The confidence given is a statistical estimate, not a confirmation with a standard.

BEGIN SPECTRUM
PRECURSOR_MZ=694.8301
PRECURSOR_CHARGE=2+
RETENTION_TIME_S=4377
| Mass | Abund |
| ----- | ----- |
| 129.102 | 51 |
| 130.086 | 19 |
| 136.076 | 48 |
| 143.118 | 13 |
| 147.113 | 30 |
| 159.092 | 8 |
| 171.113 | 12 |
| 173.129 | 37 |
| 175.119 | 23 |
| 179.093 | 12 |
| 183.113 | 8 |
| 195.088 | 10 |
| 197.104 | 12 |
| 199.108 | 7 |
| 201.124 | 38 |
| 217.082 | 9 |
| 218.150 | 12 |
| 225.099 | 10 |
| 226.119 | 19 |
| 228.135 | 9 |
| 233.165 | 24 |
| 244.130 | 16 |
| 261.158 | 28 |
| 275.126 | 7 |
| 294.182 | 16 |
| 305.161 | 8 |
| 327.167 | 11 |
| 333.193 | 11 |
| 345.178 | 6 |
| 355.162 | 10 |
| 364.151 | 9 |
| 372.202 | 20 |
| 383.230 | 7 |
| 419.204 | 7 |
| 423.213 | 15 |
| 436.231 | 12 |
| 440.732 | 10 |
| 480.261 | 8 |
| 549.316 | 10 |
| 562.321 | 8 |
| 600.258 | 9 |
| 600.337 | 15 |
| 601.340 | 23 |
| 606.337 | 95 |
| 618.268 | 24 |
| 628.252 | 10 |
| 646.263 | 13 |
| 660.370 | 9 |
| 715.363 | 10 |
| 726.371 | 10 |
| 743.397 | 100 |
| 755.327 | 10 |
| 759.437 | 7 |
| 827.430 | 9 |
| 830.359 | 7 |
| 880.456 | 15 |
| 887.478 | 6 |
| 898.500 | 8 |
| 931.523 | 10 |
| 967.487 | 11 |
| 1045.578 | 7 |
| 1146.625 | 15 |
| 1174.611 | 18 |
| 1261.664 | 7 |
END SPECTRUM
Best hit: [Gln->pyro-Glu]-QFYSHHGLNFR (99%)
Modified residues: cyclisation to pyroglutamate on the N-terminus
Formula: C65H85N19O16
Monoisotopic mass: 1387.6422 Da
Precursor error: +2.5 ppm
Intensity explained: 39%
Species: Fusobacterium nucleatum
Observed mass: 1387.646 Da
Order taken from the database: Q1-Y3, N9-F10
Ions assigned:
  136.076 immonium Y
  175.119 y(1)
  305.161 y(2)-NH3
  372.202 y(6)++
  419.204 y(3)-NH3
  436.231 y(3)
  440.732 y(7)++
  549.316 y(4)
  606.337 y(5)
  618.268 a(5)
  628.252 b(5)-H2O
  646.263 b(5)
  726.371 y(6)-NH3
  743.397 y(6)
  880.456 y(7)
  967.487 y(8)

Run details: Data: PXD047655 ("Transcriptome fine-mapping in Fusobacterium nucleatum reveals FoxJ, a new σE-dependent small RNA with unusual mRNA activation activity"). The sample was obtained from Fusobacterium nucleatum subsp. nucleatum ATCC 23726. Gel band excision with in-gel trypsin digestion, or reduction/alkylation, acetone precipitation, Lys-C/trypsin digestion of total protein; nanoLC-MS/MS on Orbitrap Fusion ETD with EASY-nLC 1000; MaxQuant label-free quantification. The sample: strain: ATCC 23726; material: cells; genome: NZ_CP028109.1. Peptides were produced with trypsin as the protease. Recorded with HCD fragmentation (instrument: Orbitrap Fusion).